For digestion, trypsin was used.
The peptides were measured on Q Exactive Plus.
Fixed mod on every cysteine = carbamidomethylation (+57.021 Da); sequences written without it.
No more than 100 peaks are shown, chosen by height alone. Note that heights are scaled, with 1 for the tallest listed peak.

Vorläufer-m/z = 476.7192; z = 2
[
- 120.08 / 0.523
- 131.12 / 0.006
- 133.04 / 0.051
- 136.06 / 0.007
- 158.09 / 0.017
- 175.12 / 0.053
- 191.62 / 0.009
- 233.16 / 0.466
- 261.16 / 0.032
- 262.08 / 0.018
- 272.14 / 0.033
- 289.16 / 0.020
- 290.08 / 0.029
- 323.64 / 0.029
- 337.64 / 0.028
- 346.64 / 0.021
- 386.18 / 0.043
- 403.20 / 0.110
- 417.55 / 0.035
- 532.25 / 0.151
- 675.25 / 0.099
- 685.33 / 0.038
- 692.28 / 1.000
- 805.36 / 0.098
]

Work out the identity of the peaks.
- immonium F, 120.08
- immonium C(cam), 133.04
- y(1)-NH3, 158.09
- y(1), 175.12
- a(2), 233.16
- b(2), 261.16
- internal CE-CO, 262.08
- y(2)-NH3, 272.14
- y(2), 289.16
- internal CE, 290.08
- y(5)-H2O^2, 337.64
- y(5)^2, 346.64
- y(3)-NH3, 386.18
- y(3), 403.20
- y(4), 532.25
- y(5)-NH3, 675.25
- y(5), 692.28
- y(6), 805.36

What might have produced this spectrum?
FICENNR
Match probability: 99%
Close rivals: none in contention

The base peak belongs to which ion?
The ion y(5) gives the peak at m/z 692.28; it corresponds to the last 5 residues (CENNR), charge 1+.